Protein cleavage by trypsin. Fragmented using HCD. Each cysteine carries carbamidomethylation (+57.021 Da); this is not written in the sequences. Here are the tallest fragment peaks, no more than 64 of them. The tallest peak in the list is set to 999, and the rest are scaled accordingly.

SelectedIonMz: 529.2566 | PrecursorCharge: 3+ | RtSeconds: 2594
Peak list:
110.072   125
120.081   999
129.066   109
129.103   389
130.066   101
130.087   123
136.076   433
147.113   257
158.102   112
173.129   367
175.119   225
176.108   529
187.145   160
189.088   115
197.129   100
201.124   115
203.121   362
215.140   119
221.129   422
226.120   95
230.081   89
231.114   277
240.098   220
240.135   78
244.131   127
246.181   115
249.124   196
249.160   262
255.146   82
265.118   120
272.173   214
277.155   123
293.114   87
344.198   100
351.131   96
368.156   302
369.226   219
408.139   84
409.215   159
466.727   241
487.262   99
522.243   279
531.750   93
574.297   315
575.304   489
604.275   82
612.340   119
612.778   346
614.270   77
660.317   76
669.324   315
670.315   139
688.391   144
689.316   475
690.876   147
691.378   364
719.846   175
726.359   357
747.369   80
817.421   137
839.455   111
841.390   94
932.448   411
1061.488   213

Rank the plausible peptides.
FTLYEN[+0.9840]KDSTNPR
Confidence: firm, 99%

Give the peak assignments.
immonium F (120.081); immonium Y (136.076); y1+ (175.119); int. TL-CO (187.145); int. ST (189.088); int. TL-H2O (197.129); int. TL (215.140); a2+ (221.129); b2-H2O+ (231.114); int. N[+0.9840]K (244.131); b2+ (249.124); int. LY-CO (249.160); y2-NH3+ (255.146); int. YE-CO (265.118); y2+ (272.173); int. LY (277.155); int. YE (293.114); b3-H2O+ (344.198); int. YEN[+0.9840] (408.139); y7++ (409.215); y8++ (466.727); y4+ (487.262); y9-H2O++ (522.243); y5+ (574.297); y10-NH3++ (604.275); y10++ (612.778); y11-H2O++ (660.317); y11++ (669.324); y6+ (689.316); y12++ (719.846); y7+ (817.421); y8+ (932.448); y9+ (1061.488)

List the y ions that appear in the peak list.
y1, y2, y4, y5, y6, y7, y8, y9, y10, y11 and y12.

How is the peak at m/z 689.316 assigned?
The signal at m/z 689.316 corresponds to y6+, namely the last 6 residues (DSTNPR), charge 1+.

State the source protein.
DNA-directed RNA polymerase I subunit RPA49 (POLR1E, Q9GZS1), residues 41 to 53.

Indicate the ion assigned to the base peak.
m/z 120.081 is due to immonium F, that is, the immonium ion of phenylalanine.